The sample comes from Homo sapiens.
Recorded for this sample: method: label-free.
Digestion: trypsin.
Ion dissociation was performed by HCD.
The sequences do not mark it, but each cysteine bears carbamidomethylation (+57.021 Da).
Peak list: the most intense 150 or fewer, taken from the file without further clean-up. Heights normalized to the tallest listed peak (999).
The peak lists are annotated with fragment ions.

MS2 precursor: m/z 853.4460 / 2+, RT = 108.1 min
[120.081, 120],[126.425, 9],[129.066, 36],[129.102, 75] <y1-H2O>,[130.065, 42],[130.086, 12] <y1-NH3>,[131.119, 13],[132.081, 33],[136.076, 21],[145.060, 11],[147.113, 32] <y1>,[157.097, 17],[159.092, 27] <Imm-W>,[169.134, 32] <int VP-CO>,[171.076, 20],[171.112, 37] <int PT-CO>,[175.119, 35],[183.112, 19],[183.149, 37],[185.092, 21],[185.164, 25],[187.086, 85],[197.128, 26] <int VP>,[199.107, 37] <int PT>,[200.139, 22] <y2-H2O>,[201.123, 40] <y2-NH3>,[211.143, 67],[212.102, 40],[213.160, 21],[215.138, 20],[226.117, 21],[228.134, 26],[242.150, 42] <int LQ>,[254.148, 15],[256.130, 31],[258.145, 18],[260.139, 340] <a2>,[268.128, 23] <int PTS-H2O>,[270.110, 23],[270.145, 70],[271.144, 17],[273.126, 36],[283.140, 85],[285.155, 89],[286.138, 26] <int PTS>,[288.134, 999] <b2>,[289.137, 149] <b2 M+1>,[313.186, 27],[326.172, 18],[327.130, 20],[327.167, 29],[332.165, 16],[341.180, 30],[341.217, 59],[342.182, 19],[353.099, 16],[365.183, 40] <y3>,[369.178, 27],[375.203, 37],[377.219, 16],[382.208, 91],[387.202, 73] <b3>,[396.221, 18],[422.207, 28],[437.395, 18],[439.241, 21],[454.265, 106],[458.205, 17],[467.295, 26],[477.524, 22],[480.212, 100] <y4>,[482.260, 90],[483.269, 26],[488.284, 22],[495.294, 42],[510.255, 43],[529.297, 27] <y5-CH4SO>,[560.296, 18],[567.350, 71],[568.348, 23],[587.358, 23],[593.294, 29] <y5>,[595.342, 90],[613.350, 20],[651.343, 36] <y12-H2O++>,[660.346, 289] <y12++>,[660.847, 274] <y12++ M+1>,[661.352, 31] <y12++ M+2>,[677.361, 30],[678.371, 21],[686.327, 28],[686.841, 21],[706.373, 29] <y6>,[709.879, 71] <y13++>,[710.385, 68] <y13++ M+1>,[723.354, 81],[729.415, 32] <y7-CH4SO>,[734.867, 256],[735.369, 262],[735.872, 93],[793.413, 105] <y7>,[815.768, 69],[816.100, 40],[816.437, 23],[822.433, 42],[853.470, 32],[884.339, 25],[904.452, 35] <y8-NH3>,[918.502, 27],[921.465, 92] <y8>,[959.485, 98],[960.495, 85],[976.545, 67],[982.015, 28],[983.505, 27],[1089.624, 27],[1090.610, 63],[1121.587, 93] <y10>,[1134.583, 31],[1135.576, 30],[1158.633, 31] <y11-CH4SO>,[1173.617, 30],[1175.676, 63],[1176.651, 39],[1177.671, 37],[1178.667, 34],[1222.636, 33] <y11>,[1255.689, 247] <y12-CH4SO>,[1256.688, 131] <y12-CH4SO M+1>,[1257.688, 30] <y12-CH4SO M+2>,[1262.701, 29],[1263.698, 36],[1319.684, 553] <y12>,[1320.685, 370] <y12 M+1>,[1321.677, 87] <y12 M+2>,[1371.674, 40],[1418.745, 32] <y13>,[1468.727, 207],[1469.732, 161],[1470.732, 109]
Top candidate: TWVPTSLQSLIDM(+15.99)AK
Certainty: very high, 99%
Other contenders: nothing close
Calculated monoisotopic mass: 1704.8757 Da
Mass error: +1.0 ppm
Backbone bonds with an ion: 11 of 14
Species: Homo sapiens
Precursor neutral mass: 1704.877 Da
Stretches of unproven order: T1-W2, S6-L7, M13-A14